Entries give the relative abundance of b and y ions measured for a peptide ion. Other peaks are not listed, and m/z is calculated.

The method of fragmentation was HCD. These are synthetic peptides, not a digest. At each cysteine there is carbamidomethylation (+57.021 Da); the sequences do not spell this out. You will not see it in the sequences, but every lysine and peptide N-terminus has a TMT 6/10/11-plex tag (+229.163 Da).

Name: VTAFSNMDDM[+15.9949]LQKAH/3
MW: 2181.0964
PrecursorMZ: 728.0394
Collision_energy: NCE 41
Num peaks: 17
156.077 100 y1
227.114 24 y2
292.690 3 y3++
329.239 42 b1
356.719 2 y4++
413.261 3 y5++
430.286 44 b2
501.323 87 b3
584.372 22 y3
648.392 58 b4
712.430 10 y4
735.424 32 b5
825.514 8 y5
849.467 33 b6
980.507 3 b7
1095.534 6 b8
1210.561 12 b9

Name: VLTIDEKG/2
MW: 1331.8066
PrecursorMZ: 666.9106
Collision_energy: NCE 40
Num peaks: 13
329.239 100 b1
433.297 33 y2
442.323 44 b2
543.370 36 b3
562.340 52 y3
629.395 2 b7++
656.454 9 b4
677.367 24 y4
771.481 30 b5
790.451 11 y5
891.498 16 y6
900.524 8 b6
1004.583 21 y7

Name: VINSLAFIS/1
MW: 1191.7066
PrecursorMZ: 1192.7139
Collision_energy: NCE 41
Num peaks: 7
329.239 100 b1
442.323 44 b2
556.366 69 b3
643.398 67 b4
756.482 29 b5
827.519 16 b6
974.587 1 b7

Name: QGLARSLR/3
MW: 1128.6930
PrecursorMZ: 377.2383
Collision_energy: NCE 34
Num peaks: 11
175.119 99 y1
288.203 10 y2
358.229 25 b1
375.235 38 y3
378.240 25 b5++
386.743 16 y7++
415.250 100 b2
421.756 19 b6++
478.298 19 b7++
528.334 27 b3
599.371 8 b4

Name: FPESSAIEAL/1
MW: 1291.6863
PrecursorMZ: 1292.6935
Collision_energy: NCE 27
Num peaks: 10
377.239 66 b1
474.291 5 b2
603.334 36 y6
690.366 21 y7
777.398 27 b5
848.435 64 b6
916.462 70 y9
961.519 98 b7
1090.562 100 b8
1161.599 84 b9

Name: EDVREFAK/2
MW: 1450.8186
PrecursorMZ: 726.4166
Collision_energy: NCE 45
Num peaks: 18
359.213 26 b1
365.208 1 b4++
376.276 30 y1
440.266 5 y5++
447.313 22 y2
474.240 100 b2
489.800 38 y6++
547.314 3 y7++
573.308 18 b3
594.381 24 y3
723.424 22 y4
729.409 10 b4
858.452 4 b5
879.525 2 y5
978.593 19 y6
1005.520 3 b6
1076.557 6 b7
1093.620 4 y7

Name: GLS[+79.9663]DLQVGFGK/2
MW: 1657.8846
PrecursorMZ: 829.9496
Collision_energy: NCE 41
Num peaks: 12
287.192 49 b1
376.276 74 y1
400.276 38 b2
433.297 75 y2
580.366 26 y3
637.387 100 y4
682.301 11 b4
736.456 56 y5
864.514 18 y6
923.444 6 b6
977.598 34 y7
1092.625 7 y8

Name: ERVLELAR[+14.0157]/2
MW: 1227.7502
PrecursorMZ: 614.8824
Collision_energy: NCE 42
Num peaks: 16
189.135 100 y1
260.172 8 y2
359.213 11 b1
373.256 19 y3
428.758 20 b5++
435.780 10 y7++
485.300 8 b6++
502.298 3 y4
515.314 9 b2
520.819 5 b7++
615.382 90 y5
714.451 9 y6
727.466 3 b4
856.509 21 b5
969.593 6 b6
1040.630 7 b7